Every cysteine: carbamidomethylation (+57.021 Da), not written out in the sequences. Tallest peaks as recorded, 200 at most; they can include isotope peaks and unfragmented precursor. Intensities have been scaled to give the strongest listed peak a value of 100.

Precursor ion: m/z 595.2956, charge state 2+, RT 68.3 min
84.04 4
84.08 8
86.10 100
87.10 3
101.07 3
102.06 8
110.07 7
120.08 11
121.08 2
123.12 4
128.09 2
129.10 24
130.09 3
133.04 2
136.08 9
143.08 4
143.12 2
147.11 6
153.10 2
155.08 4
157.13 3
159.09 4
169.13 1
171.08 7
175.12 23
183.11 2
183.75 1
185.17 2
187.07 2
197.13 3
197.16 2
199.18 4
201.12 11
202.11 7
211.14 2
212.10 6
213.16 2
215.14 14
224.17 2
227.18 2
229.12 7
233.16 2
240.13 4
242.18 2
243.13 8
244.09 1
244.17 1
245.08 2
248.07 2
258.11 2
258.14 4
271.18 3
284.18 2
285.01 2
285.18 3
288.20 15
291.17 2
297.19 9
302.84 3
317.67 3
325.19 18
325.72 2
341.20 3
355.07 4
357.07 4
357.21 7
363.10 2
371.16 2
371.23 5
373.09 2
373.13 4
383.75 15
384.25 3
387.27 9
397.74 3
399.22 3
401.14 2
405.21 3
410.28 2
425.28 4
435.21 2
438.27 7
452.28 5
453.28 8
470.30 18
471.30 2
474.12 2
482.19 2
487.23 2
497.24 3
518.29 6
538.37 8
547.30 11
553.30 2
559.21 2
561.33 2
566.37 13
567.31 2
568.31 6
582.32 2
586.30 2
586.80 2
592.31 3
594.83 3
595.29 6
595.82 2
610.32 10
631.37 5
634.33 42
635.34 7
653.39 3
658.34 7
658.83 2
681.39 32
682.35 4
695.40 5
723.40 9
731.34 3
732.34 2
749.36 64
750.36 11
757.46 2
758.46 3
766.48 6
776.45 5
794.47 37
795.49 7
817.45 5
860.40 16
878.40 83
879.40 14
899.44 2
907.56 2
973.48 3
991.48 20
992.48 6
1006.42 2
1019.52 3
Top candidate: (+26)-SGSDWILNGSK
Confidence: 70%
Measured neutral mass: 1188.577 Da
Peak identities:
mz,ion
147.11,y1
291.17,y3
405.21,y4
518.29,y5
631.37,y6
817.45,y7
1019.52,y9
171.08,b2
258.11,b3
373.13,b4
559.21,b5
899.44,b8
129.10,y1-H2O
130.09,y1-NH3
143.08,a2
84.08,immonium K-NH3
86.10,immonium L/I
159.09,immonium W
87.10,immonium L/I+i

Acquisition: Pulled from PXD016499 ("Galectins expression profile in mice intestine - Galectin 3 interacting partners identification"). Origin (species): Mus musculus. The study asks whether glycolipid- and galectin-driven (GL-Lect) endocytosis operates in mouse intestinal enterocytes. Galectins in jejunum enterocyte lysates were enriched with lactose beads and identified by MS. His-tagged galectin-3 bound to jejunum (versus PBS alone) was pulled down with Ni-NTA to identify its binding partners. Sample conditions: strain: C57BL/6; material: jejunum enterocytes. The peptides result from digestion with trypsin. Acquired with HCD fragmentation.